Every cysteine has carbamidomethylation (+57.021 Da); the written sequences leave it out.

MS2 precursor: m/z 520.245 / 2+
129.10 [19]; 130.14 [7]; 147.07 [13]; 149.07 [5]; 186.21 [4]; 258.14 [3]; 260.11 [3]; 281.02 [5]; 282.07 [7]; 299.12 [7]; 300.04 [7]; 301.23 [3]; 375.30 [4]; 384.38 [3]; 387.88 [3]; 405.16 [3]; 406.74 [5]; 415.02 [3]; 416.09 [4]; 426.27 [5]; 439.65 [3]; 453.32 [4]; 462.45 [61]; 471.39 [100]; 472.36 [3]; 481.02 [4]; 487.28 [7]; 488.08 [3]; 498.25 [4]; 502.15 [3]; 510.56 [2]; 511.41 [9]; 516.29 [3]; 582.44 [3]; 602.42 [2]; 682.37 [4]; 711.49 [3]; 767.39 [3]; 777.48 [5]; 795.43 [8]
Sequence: ETERPS[+79.9663]IK
P(correct): 0.99
Monoisotopic mass: 1038.4747 Da; Matched intensity: 50%; Cleavages seen: 3 of 7; Taxon: Homo sapiens; Order not fixed by the main ion series: E1-R4, P5-S6
What each peak is:
129.10 [19] y1-H2O; 130.14 [7] ?; 147.07 [13] y1; 149.07 [5] ?; 186.21 [4] ?; 258.14 [3] ?; 260.11 [3] y2; 281.02 [5] ?; 282.07 [7] ?; 299.12 [7] ?; 300.04 [7] ?; 301.23 [3] ?; 375.30 [4] ?; 384.38 [3] ?; 387.88 [3] ?; 405.16 [3] ?; 406.74 [5] ?; 415.02 [3] ?; 416.09 [4] ?; 426.27 [5] y4-H3PO4; 439.65 [3] ?; 453.32 [4] ?; 462.45 [61] ?; 471.39 [100] precursor-H3PO4(2+); 472.36 [3] ?; 481.02 [4] ?; 487.28 [7] ?; 488.08 [3] ?; 498.25 [4] b4-H2O; 502.15 [3] ?; 510.56 [2] ?; 511.41 [9] precursor-H2O(2+); 516.29 [3] b4; 582.44 [3] y5-H3PO4; 602.42 [2] ?; 682.37 [4] b6-H3PO4; 711.49 [3] y6-H3PO4; 767.39 [3] ?; 777.48 [5] ?; 795.43 [8] b7-H3PO4

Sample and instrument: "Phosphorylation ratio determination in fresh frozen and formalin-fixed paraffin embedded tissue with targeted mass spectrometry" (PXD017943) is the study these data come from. Species: Homo sapiens. Sample details: material: fresh frozen brain tissue; clinical group: normal brain. Instrument = Orbitrap Fusion Lumos. Low-resolution MS/MS; allow 0.5 m/z on fragment masses.